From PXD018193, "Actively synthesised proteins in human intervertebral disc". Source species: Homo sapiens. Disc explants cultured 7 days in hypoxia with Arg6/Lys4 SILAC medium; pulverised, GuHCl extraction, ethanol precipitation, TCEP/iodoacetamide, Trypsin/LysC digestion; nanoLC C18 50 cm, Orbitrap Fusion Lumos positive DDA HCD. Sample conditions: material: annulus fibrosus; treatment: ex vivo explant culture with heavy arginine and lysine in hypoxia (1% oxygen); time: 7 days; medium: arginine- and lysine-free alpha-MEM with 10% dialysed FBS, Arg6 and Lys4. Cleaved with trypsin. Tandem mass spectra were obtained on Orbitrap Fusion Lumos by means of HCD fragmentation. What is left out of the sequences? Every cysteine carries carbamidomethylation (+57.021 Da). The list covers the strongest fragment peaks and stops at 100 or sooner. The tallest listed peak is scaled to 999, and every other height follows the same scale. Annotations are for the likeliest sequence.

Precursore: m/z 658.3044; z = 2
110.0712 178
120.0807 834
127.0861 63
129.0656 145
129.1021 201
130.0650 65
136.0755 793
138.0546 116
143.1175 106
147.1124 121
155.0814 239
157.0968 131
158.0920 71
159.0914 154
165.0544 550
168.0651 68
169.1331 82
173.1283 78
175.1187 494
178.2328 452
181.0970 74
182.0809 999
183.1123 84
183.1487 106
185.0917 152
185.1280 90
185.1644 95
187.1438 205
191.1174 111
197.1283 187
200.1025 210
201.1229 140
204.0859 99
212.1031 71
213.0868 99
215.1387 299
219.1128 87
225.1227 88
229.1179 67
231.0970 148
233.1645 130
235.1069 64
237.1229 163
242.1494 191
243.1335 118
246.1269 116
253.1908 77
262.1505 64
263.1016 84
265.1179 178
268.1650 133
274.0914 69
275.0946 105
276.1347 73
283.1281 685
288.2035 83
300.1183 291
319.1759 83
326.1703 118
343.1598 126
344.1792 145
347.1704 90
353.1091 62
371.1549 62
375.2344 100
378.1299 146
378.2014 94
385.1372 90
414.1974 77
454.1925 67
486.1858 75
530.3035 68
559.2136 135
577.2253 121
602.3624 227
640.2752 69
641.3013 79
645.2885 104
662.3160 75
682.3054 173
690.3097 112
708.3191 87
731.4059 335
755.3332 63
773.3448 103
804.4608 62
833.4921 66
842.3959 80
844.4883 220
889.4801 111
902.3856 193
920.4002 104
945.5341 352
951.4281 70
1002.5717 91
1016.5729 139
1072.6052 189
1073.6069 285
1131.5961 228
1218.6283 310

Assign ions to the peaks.
182.0809 y(1) +Y; 283.1281 y(2) +T; 129.0656 b(2) +AG; 200.1025 b(3) +A; 347.1704 b(4) +F; 577.2253 b(6) +DD; 690.3097 b(7) +L; 920.4002 b(9) +TE; 265.1179 y(2)-H2O; 378.2014 y(3)-H2O; 951.4281 y(8)-H2O; 559.2136 b(6)-H2O; 773.3448 b(8)-H2O; 902.3856 b(9)-H2O; 319.1759 a(4); 662.3160 a(7); 276.1347 internal GAF; 326.1703 internal LTE-H2O; 344.1792 internal LTE; 378.1299 internal FDD; 120.0807 Imm-F; 136.0755 Imm-Y

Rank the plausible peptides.
AGAFDDLTELTY - confident

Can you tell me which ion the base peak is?
m/z 182.0809: y(1), the last residue (Y), charge 1+.

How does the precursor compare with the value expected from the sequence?
The calculated m/z is 658.3063, so the error is -2.8 ppm.

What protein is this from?
Chondroadherin (CHAD, O15335), residues 116 to 127.

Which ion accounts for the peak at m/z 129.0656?
m/z: 129.0656 | Ion: b(2) | Description: the first 2 residues (AG), charge 1+